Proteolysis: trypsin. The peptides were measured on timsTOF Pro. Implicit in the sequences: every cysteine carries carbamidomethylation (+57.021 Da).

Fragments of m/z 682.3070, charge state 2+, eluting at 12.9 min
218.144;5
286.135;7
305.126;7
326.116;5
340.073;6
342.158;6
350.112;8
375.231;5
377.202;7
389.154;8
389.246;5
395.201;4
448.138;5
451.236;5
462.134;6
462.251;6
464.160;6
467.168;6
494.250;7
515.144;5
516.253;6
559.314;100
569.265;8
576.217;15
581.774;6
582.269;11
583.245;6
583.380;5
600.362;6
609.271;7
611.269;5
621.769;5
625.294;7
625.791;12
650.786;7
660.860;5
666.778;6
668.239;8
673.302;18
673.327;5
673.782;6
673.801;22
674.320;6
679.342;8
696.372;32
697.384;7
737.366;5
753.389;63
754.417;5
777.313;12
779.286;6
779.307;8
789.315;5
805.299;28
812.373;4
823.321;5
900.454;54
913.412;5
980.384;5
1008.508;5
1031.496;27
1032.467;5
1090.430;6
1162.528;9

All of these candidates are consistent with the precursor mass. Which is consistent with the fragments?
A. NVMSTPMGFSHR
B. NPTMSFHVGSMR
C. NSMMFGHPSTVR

Result: C, NSMMFGHPSTVR.

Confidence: confident, 99%
Fragment annotation:
- y3, 375.231
- y5, 559.314
- y6, 696.372
- y7, 753.389
- y7²⁺, 377.202
- y8, 900.454
- y9, 1031.496
- y9²⁺, 516.253
- y10, 1162.528
- y10²⁺, 581.774
- y11²⁺, 625.294
- b4, 464.160
- b6, 668.239
- b7, 805.299
- b10, 1090.430
- y6-NH3, 679.342
- a3, 305.126
- a7, 777.313
- precursor-H2O²⁺, 673.302
- precursor-NH3²⁺, 673.801
- internal-PST, 286.135